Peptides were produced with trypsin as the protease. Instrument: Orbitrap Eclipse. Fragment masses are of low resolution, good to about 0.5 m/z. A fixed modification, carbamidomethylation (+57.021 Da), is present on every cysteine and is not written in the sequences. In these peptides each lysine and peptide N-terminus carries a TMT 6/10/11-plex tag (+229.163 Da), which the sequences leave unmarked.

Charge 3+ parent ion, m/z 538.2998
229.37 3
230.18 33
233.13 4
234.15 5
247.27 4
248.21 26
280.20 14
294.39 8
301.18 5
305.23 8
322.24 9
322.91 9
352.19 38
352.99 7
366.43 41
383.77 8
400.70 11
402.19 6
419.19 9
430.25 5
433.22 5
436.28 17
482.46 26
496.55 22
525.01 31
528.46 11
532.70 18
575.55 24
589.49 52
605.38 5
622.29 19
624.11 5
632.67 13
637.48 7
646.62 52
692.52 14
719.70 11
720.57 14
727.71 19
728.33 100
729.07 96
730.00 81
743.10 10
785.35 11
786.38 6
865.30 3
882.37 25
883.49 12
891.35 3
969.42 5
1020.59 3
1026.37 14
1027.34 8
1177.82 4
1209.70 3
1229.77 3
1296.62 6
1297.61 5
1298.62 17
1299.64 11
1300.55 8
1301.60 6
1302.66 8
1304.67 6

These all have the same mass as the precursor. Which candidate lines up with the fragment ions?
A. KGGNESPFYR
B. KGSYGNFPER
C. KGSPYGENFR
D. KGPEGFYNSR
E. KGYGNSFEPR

C; KGSPYGENFR. Match counts for b and y ions: 5 for A, 7 for B, 16 for C, 7 for D and 6 for E.

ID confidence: very high
Explained peaks: 294.39 [b1++], 305.23 [y2-NH3], 322.24 [y2], 322.91 [b2++], 366.43 [b3++], 419.19 [y3-NH3], 436.28 [y3], 496.55 [b5++], 525.01 [b6++], 532.70 [precursor-H2O+++], 589.49 [b7++], 622.29 [y5], 637.48 [b8-H2O++], 646.62 [b8++], 719.70 [b9++], 785.35 [y6], 786.38 [y6 13C], 882.37 [y7], 883.49 [y7 13C], 969.42 [y8], 1026.37 [y9], 1027.34 [y9 13C], 1177.82 [b7]